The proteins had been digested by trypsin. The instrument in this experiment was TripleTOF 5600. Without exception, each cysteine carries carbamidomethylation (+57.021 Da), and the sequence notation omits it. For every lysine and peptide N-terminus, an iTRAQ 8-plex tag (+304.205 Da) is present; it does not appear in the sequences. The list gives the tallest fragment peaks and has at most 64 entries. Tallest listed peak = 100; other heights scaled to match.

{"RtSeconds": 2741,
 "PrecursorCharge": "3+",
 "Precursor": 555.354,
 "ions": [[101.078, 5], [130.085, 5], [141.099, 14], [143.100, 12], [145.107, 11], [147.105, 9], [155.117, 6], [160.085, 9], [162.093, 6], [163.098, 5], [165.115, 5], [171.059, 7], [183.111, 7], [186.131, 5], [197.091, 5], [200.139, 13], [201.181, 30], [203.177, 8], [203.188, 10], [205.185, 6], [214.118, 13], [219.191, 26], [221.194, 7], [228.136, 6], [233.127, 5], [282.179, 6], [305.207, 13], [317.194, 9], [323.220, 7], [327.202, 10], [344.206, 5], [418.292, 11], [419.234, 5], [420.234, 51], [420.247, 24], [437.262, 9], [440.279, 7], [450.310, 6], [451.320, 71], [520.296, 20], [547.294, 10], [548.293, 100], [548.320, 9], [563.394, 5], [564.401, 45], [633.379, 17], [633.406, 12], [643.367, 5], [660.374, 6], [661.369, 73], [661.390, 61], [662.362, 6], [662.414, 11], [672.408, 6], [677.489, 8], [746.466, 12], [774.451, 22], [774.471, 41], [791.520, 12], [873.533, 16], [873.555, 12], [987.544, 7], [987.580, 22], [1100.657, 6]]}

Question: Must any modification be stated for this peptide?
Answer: The answer is no.

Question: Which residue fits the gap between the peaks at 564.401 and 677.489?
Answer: The match is leucine or isoleucine (L/I): gap 113.088, residue mass 113.084.

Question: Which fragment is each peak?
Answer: y1 +K at 451.320, y2 +L at 564.401, y3 +L at 677.489, y4 +N at 791.520, b1 +D at 420.234, b2 +Q at 548.293, b3 +L at 661.390, b4 +I at 774.471, b5 +V at 873.533, b6 +N at 987.580, b7 +L at 1100.657, y5-NH3 at 873.555, b3-H2O at 643.367, a2 at 520.296, a3 at 633.379, a4 at 746.466, int NL-CO at 200.139, int VN at 214.118, int NL at 228.136, int IVN at 327.202

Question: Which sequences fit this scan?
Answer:
1) DQLIVNLLK (near certain)

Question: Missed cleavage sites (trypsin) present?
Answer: Missed cleavages: none.

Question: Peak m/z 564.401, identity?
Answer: m/z 564.401 represents y2, namely the last 2 residues (LK), charge 1+.

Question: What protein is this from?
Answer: L-lactate dehydrogenase A chain (Ldha, P06151), residues 6 to 14.

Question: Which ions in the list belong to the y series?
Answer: y1, y2, y3 and y4.